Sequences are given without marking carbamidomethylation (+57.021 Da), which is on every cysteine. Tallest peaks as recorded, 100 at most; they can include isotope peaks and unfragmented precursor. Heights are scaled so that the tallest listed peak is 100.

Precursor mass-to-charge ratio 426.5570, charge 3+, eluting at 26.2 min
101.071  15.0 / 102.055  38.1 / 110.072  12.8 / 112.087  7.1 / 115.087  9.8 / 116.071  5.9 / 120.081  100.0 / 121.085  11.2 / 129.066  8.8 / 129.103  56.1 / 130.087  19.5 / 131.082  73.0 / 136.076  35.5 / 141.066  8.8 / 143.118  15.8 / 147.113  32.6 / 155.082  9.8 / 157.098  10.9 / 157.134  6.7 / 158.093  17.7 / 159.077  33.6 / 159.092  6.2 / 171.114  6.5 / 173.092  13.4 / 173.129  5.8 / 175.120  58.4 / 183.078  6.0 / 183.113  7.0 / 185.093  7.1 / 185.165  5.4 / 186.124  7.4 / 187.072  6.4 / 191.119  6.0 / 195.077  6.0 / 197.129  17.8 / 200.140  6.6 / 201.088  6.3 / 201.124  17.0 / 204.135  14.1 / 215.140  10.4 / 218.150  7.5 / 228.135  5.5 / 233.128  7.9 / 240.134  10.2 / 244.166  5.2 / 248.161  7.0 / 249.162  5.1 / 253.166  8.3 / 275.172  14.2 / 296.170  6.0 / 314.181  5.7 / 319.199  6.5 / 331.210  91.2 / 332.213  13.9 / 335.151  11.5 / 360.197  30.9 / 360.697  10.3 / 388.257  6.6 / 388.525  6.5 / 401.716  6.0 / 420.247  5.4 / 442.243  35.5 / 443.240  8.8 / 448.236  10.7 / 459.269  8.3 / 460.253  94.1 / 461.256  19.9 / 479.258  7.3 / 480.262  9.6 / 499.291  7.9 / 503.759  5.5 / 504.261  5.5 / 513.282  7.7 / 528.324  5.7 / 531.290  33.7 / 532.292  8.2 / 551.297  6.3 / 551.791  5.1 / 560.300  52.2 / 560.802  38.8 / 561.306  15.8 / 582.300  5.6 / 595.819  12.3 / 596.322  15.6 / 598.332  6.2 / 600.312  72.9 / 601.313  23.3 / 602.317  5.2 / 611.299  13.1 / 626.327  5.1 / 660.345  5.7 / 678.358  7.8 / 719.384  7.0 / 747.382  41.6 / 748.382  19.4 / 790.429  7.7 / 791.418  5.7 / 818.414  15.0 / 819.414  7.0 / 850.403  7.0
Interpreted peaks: 175.12 is y1; 331.21 is y3; 460.25 is y4; 531.29 is y5; 678.36 is y6; 850.40 is y8; 503.76 is y9^2; 560.30 is y10^2; 595.82 is y11^2; 159.08 is b2; 600.31 is b6; 747.38 is b7; 818.41 is b8; 158.09 is y1-17; 314.18 is y3-17; 442.24 is y4-18; 513.28 is y5-18; 660.35 is y6-18; 551.30 is y10-18^2; 551.79 is y10-17^2; 141.07 is b2-18; 582.30 is b6-18; 131.08 is a2; 244.17 is a3; 719.38 is a7; 129.10 is int(GV-28); 157.10 is int(GV); 173.09 is int(AE-28); 183.08 is int(AE-18); 187.07 is int(EG); 201.09 is int(AE); 102.06 is Imm-E; 112.09 is Imm-R-17; 120.08 is Imm-F; 121.09 is Imm-F iso1; 332.21 is y3 iso1; 461.26 is y4 iso1; 504.26 is y9^2 iso1; 532.29 is y5 iso1; 560.80 is y10^2 iso1; 561.31 is y10^2 iso2; 596.32 is y11^2 iso1; 601.31 is b6 iso1; 602.32 is b6 iso2; 748.38 is b7 iso1; 819.41 is b8 iso1
Sequence: SALRGDFAEGVR (99%)
PTMs: none
Formula: C54H88N18O18
Matched intensity: 67%
Bond coverage: 9 of 11
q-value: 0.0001
Observed mass: 1276.649 Da
Residues whose order the peaks leave open: G5-D6, G10-V11

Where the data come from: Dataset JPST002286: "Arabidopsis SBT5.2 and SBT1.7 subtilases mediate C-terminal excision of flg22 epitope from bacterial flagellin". Sample conditions: organism: Arabidopsis thaliana; strain: Columbia; material: submerged culture medium; genotype: wild type; medium: B5 liquid medium with 1% sucrose; extract: Lys-C/trypsin digest. Enzyme used for proteolysis: trypsin. Mass spectrometer: Q Exactive. Fragmentation method: HCD.